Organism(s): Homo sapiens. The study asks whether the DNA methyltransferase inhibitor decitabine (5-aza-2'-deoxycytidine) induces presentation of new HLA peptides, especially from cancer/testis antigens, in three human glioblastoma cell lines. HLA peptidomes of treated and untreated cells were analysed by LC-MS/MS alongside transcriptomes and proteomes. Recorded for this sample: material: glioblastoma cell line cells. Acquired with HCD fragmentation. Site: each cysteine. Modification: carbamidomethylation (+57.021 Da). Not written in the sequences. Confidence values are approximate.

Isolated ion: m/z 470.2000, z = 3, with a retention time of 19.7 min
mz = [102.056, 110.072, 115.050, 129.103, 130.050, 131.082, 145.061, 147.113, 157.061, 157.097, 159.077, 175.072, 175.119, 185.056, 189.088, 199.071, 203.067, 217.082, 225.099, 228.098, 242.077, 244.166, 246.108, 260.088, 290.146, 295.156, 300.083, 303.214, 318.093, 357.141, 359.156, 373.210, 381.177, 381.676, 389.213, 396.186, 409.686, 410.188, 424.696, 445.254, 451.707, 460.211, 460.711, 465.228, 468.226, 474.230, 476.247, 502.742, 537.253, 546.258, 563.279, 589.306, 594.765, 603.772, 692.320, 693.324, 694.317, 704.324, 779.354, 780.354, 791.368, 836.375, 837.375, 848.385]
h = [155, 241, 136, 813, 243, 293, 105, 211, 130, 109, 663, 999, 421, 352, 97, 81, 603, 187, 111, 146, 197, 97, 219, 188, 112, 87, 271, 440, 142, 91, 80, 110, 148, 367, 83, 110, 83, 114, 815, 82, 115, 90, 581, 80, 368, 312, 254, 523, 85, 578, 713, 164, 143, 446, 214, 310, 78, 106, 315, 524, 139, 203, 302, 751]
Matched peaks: 129.10 [int(GV-CO)]; 145.06 [int(SG)]; 157.10 [int(GV)]; 175.07 [a2]; 175.12 [y1]; 185.06 [b2-H2O]; 203.07 [b2]; 242.08 [int(DSG-H2O)]; 260.09 [int(DSG)]; 295.16 [y5(2+)]; 300.08 [b3-H2O]; 303.21 [y2]; 318.09 [b3]; 359.16 [int(DSGV)]; 396.19 [y7(2+)]; 424.70 [y8(2+)]; 465.23 [y9-H2O(2+)]; 474.23 [y9(2+)]; 502.74 [y10(2+)]; 537.25 [y11-H2O(2+)]; 546.26 [y11(2+)]; 589.31 [y5]; 594.77 [y12-H2O(2+)]; 603.77 [y12(2+)]; 791.37 [y7]; 848.39 [y8]
Rank 1: DSDSGVGSDNGDKR 0.90
Formula: C52H85N19O27; Calculated monoisotopic mass: 1407.5862 Da; Intensity explained: 52%; From protein: Leucine-rich repeat and calponin homology domain-containing protein 1 (LRCH1, Q9Y2L9); Location: 320-333; Organism: Homo sapiens; Observed mass: 1407.578 Da